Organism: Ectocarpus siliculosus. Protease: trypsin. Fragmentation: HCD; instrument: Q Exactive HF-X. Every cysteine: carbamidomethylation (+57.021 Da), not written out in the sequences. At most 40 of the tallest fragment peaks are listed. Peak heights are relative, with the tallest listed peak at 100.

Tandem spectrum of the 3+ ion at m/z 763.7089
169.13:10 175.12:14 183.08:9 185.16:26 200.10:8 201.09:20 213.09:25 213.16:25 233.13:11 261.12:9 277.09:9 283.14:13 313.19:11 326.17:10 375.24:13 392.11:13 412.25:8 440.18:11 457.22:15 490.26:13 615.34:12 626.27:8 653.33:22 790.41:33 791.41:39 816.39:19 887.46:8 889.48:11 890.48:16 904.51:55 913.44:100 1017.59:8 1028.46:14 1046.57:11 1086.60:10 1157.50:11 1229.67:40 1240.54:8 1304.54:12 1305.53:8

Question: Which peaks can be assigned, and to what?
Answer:
* 175.12 = y1
* 375.24 = y3
* 490.26 = y4
* 653.33 = y5
* 816.39 = y6
* 913.44 = y7
* 457.22 = y7(2+)
* 1028.46 = y8
* 1157.50 = y9
* 1304.54 = y10
* 213.16 = b2
* 412.25 = b4
* 1240.54 = y10-CH4SO
* 185.16 = a2
* 200.10 = internal AQ
* 213.09 = internal DP
* 261.12 = internal LM[Oxidation]
* 277.09 = internal M[Oxidation]E
* 313.19 = internal LAQ
* 392.11 = internal M[Oxidation]ED

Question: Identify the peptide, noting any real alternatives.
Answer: VLAQLLM[Oxidation]SIM[Oxidation]EDPYYDSLR
Certainty: 0.99